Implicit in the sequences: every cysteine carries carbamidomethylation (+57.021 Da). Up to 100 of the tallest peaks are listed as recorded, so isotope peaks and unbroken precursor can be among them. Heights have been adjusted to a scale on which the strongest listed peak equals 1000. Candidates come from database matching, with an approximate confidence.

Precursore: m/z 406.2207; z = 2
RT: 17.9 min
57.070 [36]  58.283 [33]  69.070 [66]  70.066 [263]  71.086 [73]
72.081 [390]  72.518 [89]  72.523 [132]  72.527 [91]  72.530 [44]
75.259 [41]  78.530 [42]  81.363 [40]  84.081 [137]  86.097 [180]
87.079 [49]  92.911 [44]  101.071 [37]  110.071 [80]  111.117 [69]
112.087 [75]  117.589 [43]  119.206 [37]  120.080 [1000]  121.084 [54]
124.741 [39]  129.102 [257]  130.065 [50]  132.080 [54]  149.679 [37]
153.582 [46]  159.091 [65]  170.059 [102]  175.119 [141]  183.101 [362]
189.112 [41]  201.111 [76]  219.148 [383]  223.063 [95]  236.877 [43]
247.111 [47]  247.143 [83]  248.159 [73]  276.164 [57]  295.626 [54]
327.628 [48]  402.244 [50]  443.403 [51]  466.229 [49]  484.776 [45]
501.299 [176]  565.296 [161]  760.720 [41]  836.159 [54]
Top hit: FVVM(+15.99)ATK
Posterior probability: 85%
Could also be: other (prob. 15%)
Modified residues: oxidation on M4
Elemental formula: C37H62N8O10S
Precursor mass error: -5.1 ppm
Matched intensity: 44%
Backbone bonds with an ion: 3 of 6
Source protein: DNA gyrase subunit A (gyrA, A0A0K2G694)
Residues: 611-617
Neutral mass: 810.427 Da
Stretches of unproven order: F1-V2, M4-A5, T6-K7
Assignments:
72.081: imm(V)
84.081: imm(K-NH3)
120.080: imm(F)
121.084: imm(F) 13C
129.102: y1-H2O
219.148: a2
247.143: b2
248.159: y2
466.229: y4
565.296: y5

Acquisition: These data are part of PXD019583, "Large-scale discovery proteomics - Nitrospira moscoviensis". Organism(s): Nitrospira moscoviensis. Experimental condition: run type: fraction series; strain: M-1; genome: NZ_CP011801.1; material: cells; medium: NOB mineral salts medium with nitrite; setting: membrane bioreactor, steady state; extract: soluble protein fraction, high pH reversed-phase fractionated; fraction: high pH fraction 6. The proteins underwent trypsin digestion. Data were collected on Q Exactive.